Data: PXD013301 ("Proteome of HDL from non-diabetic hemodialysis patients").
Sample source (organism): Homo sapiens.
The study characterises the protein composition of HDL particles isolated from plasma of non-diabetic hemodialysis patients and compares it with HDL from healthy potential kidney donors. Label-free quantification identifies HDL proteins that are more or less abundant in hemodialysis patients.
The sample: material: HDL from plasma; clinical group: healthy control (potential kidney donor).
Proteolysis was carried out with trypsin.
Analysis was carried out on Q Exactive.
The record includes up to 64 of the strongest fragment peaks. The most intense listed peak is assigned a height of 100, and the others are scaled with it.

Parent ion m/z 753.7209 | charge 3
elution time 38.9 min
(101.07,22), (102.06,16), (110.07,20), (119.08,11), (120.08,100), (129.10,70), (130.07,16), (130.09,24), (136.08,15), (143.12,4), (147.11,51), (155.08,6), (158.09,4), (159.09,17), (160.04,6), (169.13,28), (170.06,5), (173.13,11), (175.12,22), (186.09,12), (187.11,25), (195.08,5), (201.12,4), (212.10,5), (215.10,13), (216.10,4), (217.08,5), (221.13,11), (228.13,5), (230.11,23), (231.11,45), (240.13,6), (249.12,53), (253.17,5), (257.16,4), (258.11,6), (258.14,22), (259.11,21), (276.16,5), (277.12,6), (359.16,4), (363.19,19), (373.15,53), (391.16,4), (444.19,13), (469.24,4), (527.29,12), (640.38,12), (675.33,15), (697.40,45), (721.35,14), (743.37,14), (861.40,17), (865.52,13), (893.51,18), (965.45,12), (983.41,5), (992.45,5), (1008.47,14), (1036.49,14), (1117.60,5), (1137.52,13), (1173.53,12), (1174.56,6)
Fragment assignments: y1 +K = 147.11; y2 +E = 276.16; y5 +D(cam)NL = 675.33; y6 +W = 861.40; y7 +F = 1008.47; y8 +E = 1137.52; b4 = 527.29; b5 +L = 640.38; b6 +G = 697.40; b8 +PV = 893.51; y1-H2O = 129.10; y1-NH3 = 130.09; y2-H2O = 258.14; b2-NH3 = 253.17; a8 = 865.52; TQE internal = 359.16; immonium Q = 101.07; immonium E = 102.06; immonium F = 120.08; immonium W = 159.09
Match: LREQLGPVTQEFWD(cam)NLEK - leaning
Neutral mass: 2258.141 Da